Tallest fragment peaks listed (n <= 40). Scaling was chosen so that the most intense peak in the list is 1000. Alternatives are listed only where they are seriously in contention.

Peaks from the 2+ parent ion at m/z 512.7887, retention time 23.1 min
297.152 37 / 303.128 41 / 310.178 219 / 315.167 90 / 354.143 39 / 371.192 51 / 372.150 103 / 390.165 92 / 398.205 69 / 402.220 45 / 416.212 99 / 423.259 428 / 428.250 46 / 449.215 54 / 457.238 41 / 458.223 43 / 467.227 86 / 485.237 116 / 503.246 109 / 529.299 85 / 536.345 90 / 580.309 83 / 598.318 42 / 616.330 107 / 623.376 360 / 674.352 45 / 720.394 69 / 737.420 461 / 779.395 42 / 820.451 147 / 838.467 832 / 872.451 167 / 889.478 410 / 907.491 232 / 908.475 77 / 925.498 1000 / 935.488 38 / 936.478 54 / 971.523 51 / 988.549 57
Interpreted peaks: y2 (310.18); y3 (423.26); y4 (536.35); y5 (623.38); y6 (737.42); y7 (838.47); y8 (925.50); y6-NH3 (720.39); y7-H2O (820.45); y8-H2O (907.49); y8-NH3 (908.48); internal STN (303.13); internal NSI (315.17); internal STNS (390.17); internal TNSI (416.21); internal NSIL (428.25)
Peptide call: VSTNSILYK [confident, 99%]
Chemical formula: C46H77N11O15
Mass error: +2.7 ppm
Measured neutral mass: 1023.563 Da
Order not shown by the fragments: Y8-K9

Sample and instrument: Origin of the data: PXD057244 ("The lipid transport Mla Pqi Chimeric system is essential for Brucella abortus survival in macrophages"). The sample was taken from Brucella abortus. Experimental condition: material: cell lysate; extract: Strep-tag affinity pull-down of MpcA (MagStrep XT beads). The proteins were cleaved with trypsin. Instrument: timsTOF Pro.